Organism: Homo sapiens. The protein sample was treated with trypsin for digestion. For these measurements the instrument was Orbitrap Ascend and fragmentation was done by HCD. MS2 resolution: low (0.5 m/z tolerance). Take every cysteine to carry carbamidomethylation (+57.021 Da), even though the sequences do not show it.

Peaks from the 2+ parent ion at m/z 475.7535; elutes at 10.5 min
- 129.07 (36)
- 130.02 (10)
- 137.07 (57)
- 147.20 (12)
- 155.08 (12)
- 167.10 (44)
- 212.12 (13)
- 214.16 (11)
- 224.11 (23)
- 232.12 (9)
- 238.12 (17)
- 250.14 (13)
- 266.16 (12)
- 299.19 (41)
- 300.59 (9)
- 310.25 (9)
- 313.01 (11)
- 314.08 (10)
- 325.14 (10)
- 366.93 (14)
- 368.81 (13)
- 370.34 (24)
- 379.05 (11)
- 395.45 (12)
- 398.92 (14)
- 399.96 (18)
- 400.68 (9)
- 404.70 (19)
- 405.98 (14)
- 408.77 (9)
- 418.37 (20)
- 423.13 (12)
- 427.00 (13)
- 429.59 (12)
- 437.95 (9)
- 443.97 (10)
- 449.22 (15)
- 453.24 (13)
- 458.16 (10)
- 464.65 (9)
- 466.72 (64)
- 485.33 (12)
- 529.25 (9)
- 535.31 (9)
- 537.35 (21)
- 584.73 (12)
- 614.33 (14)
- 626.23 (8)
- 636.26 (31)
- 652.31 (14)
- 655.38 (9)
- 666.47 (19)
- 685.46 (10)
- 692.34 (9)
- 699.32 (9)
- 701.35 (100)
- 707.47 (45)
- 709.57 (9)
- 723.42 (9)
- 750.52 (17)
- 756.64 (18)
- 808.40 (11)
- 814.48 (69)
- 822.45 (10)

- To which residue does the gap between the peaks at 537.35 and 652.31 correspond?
  gap=114.96; residue=aspartate (D); residue mass=115.03

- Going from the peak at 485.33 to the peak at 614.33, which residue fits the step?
  The gap comes to 129.00. The residue that fits is glutamate (E), residue mass 129.04.

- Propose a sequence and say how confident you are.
  K[+8.0142]LSEADNR[+10.0083] (near certain)

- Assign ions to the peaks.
  y6	701.35
y7	814.48
precursor-H2O++	466.72
y1-H2O	167.10
y2	299.19
b5	537.35
b6	652.31
y5	614.33
b2	250.14
y4	485.33